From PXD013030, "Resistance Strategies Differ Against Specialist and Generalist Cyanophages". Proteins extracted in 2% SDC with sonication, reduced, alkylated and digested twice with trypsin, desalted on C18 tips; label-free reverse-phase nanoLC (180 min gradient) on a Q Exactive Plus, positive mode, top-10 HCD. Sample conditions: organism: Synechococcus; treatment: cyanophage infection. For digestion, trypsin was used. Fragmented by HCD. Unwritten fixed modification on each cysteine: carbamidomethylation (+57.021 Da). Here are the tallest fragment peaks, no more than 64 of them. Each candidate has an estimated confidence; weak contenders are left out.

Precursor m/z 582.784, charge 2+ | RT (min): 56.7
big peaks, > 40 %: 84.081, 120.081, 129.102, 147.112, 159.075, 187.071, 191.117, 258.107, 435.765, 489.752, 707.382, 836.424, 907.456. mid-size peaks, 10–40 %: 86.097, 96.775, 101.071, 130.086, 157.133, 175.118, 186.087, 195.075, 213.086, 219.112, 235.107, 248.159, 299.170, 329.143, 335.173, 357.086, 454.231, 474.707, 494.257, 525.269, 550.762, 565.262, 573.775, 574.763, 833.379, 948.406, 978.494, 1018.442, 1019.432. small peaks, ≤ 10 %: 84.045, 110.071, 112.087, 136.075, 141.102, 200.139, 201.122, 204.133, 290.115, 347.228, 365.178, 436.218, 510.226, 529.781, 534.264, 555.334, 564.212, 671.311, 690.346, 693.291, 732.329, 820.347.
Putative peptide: DAAAEGRPSYK (very strong)
PTMs: none | Chemical formula: C49H77N15O18 | Calculated mass: 1163.5571 Da | Matched intensity: 57% | Order not shown by the fragments: G6-R7, P8-Y10
Peak labels: 147.112: y1, 494.257: y4, 707.382: y6, 836.424: y7, 907.456: y8, 454.231: y8++, 978.494: y9, 489.752: y9++, 525.269: y10++, 187.071: b2, 258.107: b3, 329.143: b4, 671.311: b7, 1018.442: b10, 129.102: y1-H2O, 130.086: y1-NH3, 690.346: y6-NH3, 159.075: a2, 573.775: precursor-H2O++, 84.045: immonium E-H2O, 84.081: immonium K-NH3, 112.087: immonium R-NH3, 136.075: immonium Y